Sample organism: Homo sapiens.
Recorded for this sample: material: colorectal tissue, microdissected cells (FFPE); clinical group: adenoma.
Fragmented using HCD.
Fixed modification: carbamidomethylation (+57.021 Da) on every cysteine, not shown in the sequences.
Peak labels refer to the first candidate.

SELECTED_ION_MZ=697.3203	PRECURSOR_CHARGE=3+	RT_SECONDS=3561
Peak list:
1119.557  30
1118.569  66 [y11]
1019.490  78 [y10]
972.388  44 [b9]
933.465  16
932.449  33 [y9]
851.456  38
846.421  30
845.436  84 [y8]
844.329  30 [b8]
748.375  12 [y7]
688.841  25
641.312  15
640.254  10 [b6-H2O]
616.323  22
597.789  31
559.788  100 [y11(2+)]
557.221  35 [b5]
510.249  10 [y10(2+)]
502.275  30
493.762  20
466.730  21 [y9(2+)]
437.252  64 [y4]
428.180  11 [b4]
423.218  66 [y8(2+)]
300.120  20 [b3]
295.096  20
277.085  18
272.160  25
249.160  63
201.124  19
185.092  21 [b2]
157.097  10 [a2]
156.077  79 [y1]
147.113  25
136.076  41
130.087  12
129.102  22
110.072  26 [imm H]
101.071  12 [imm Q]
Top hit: PSDQETGEQVSSPSSHPALH (very strong)
PTMs: none
Mass error: +2.0 ppm
Share of listed intensity explained: 62%
Cleavages seen: 12 of 19
Species: Homo sapiens
Observed mass: 2088.939 Da
Stretches of unproven order: P1-S2, T6-E8, S14-H16, P17-L19